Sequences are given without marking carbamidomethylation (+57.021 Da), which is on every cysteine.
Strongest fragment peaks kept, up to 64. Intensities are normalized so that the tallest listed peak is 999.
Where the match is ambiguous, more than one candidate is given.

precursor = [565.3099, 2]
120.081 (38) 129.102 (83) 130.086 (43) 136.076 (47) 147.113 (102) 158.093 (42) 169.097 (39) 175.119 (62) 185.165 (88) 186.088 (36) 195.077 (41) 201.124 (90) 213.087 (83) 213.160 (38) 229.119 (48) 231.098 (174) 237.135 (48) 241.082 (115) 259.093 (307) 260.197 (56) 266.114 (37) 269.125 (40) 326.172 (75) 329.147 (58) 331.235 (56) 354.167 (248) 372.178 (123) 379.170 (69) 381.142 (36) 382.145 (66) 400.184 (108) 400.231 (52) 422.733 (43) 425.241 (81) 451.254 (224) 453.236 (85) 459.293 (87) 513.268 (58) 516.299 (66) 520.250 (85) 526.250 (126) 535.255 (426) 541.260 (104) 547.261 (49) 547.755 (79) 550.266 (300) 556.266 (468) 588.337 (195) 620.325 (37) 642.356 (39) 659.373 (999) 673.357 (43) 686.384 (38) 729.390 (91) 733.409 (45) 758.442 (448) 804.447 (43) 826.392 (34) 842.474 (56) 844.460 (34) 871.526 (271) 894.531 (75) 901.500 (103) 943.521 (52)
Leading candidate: EELVAEQAIK, toss-up; or EELVAEQALK, toss-up
Mass alone cannot separate the I and L versions.
Precursor neutral mass: 1128.605 Da
Fragment assignments (first sequence): 129.102 -> y1-H2O; 130.086 -> y1-NH3; 147.113 -> y1; 185.165 -> LV-CO internal; 213.160 -> LV internal; 231.098 -> a2; 241.082 -> b2-H2O; 259.093 -> b2; 260.197 -> y2; 329.147 -> AEQ internal; 331.235 -> y3; 354.167 -> b3-H2O; 372.178 -> b3; 400.184 -> AEQA internal; 453.236 -> b4-H2O; 459.293 -> y4; 588.337 -> y5; 659.373 -> y6; 758.442 -> y7; 871.526 -> y8

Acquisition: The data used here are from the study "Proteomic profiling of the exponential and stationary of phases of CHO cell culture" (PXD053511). The sample comes from Cricetulus griseus. The sample: strain: CHO-K1GS (non-antibody producing); material: cell pellet; medium: CD FortiCHO with 4 mM L-glutamine; treatment: cycloheximide before harvest; dose: 100 µg/ml for 5 min; time: 96 h (exponential phase). The protein sample was treated with trypsin for digestion. Run on Orbitrap Eclipse, fragmented with HCD.